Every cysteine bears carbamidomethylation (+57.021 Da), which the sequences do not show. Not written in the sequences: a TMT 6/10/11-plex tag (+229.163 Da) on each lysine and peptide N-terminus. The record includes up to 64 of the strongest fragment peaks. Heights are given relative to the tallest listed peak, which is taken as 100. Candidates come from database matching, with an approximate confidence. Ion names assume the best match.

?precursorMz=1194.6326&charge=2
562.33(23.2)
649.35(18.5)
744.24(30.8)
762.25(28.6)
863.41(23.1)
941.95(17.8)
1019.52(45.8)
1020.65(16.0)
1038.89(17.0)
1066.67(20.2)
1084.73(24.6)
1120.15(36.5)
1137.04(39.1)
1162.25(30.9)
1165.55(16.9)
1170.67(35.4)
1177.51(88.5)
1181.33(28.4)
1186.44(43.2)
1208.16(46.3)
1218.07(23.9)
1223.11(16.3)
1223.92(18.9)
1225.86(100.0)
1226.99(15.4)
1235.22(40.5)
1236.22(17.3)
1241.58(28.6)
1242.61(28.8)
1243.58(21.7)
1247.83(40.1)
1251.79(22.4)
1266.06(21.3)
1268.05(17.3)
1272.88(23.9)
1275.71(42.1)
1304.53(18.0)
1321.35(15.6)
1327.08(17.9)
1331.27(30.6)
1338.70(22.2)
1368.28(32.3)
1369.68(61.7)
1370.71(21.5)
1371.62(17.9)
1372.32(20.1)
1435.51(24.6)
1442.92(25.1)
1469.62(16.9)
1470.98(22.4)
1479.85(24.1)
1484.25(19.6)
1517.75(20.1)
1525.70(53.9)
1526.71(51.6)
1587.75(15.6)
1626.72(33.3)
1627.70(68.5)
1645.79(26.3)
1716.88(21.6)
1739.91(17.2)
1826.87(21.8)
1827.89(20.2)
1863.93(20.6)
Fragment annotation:
- b3, 562.33
- b4, 649.35
- y6, 744.24
- b5, 762.25
- b6, 863.41
- b8, 1019.52
- b8 isotope, 1020.65
- y10, 1241.58
- b10, 1275.71
- y11, 1369.68
- y11 isotope, 1370.71
- y13, 1525.70
- y13 isotope, 1526.71
- y14, 1626.72
- y15, 1739.91
- y16, 1826.87
- y16 isotope, 1827.89
Match: FANSLTGVQQQLQAFSTYR
Certainty: 90%
PTMs: only the fixed ones
Elemental formula: C104[13C]4H167N28[15N]O32
Mass error: +2.9 ppm
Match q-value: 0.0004
From protein: Spectrin beta chain, erythrocytic (SPTB, P11277)
Residues: 330-348
Organism: Homo sapiens
Order not shown by the fragments: F1-N3, G7-V8, Q11-Q13, A14-R19

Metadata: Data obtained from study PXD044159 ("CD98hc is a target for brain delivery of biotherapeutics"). Species of origin: Homo sapiens. For digestion, trypsin was used. Fragmentation by CID; spectra measured on Orbitrap Fusion. The fragment scans are low resolution (about ±0.5 m/z).